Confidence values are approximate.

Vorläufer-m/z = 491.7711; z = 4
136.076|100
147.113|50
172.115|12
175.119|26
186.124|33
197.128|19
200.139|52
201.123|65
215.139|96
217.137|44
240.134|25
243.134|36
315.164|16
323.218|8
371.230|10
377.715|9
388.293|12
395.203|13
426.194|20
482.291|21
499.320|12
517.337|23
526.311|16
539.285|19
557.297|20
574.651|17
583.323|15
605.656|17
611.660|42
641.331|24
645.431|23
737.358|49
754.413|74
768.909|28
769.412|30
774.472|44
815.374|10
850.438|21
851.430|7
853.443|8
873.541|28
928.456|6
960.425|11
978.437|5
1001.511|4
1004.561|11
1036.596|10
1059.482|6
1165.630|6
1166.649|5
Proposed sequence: LEGKELEEYVEKEKLK
Confidence in the match: 0.99
Close rivals: none
Mods: none | Formula: C88H146N20O30 | Calculated mass: 1963.0514 Da | Backbone bonds with an ion: 11 of 15 | Protein: Cleavage and polyadenylation specificity factor subunit 2 (Cpsf2, O35218)
Matched peaks:
ion	m/z
imm(Y)	136.076
y1	147.113
int GK	186.124
a2	215.139
b2	243.134
int EGK	315.164
y5²⁺	323.218
int KEL	371.230
y3	388.293
y4-H2O	499.320
y4	517.337
b5-H2O	539.285
b5	557.297
y14³⁺	574.651
y9²⁺	583.323
y5	645.431
y12²⁺	768.909
y12²⁺ M+1	769.412
y6	774.472
y7	873.541
b8	928.456
y8	1036.596
y9	1165.630

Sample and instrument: The sample was sourced from Mus musculus. Sample details: material: nuclear extract; extract: GFP-trap immunoprecipitate. The protein sample was treated with trypsin for digestion. Instrument used: Q Exactive HF-X. Fragmentation used: HCD.